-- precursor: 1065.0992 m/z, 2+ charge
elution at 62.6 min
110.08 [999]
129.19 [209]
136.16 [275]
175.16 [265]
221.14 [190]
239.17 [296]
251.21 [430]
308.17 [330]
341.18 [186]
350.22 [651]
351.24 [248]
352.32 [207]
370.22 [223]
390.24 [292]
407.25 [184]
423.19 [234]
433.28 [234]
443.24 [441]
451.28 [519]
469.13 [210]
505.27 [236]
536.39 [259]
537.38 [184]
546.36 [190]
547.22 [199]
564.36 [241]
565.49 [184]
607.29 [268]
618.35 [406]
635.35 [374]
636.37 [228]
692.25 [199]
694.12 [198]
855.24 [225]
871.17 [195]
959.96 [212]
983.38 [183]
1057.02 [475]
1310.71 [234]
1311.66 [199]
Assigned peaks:
- 390.24: y4
- 505.27: y5 +D
- 618.35: y6 +I
- 350.22: b3 +VLH
- 451.28: b4 +T
- 564.36: b5 +L
- 635.35: b6 +A
- 129.19: y1-H2O
- 433.28: b4-H2O
- 546.36: b5-H2O
- 423.19: a4
- 536.39: a5
- 607.29: y11 2+ or a6
- 1057.02: p-NH3 2+
- 110.08: imm(H)
Best hit: VLHTLAGKPMVQHVIDAATK, 90%
Elemental formula: C95H161N27O26S | Monoisotopic mass: 2128.1827 Da | Mass error: +0.5 ppm | Residues whose order the peaks leave open: V1-H3, G7-V14, A17-K20

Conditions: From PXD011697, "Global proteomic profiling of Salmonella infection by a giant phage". Sample source (organism): Salmonella phage SPN3US. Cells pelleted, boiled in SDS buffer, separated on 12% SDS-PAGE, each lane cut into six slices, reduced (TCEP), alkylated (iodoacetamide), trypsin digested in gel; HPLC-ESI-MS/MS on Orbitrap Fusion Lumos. Conditions of this sample: material: cells; medium: M9CA medium with glucose. Digested with trypsin. The data come from Orbitrap Fusion Lumos. Fragment masses are of low resolution, good to about 0.5 m/z.